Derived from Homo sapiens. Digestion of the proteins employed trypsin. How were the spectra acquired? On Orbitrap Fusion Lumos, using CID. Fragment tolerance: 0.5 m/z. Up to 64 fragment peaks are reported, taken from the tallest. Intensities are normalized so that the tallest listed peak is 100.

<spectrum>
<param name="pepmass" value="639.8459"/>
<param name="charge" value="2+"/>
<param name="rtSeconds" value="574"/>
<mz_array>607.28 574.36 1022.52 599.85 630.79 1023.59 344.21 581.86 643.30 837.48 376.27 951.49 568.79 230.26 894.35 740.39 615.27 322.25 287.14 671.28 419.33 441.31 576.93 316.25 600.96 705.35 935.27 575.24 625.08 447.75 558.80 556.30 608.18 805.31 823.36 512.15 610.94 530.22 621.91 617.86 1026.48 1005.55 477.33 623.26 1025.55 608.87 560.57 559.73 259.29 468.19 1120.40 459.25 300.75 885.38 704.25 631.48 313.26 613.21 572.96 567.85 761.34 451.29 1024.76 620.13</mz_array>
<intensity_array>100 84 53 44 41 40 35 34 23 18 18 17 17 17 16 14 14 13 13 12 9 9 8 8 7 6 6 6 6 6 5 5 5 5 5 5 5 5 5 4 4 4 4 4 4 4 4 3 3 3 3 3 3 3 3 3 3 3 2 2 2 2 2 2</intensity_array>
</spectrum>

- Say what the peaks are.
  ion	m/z
y1 +K[TMT6plex]	376.27
y2 +T	477.33
y3 +P	574.36
b1 +[TMT6plex]-G	287.14
b2 +G	344.21
b3 +P	441.31
b5 +PS[Phospho]	705.35
y3-H2O	556.30
y4-H3PO4	643.30
y4-H3PO4 2+	322.25
y5-H3PO4	740.39
y6-H3PO4	837.48
y6-H3PO4 2+	419.33
y7-H3PO4 2+	447.75
b5-H3PO4	607.28
b6-H3PO4	704.25
b7-H3PO4	805.31
b7-H2O	885.38
a1	259.29
a2	316.25
parent-H2O 2+	630.79
y3 isotope	575.24
b5-H3PO4 isotope	608.18

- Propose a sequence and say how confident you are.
    [TMT6plex]-GGPPS[Phospho]PTK[TMT6plex] (very strong)

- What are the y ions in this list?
  y1, y2 and y3.

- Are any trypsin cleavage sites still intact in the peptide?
  Missed cleavages: none.

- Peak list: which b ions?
  b1, b2, b3 and b5.

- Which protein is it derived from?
  Membrane-associated guanylate kinase, WW and PDZ domain-containing protein 3 (MAGI3, Q5TCQ9), residues 655 to 662.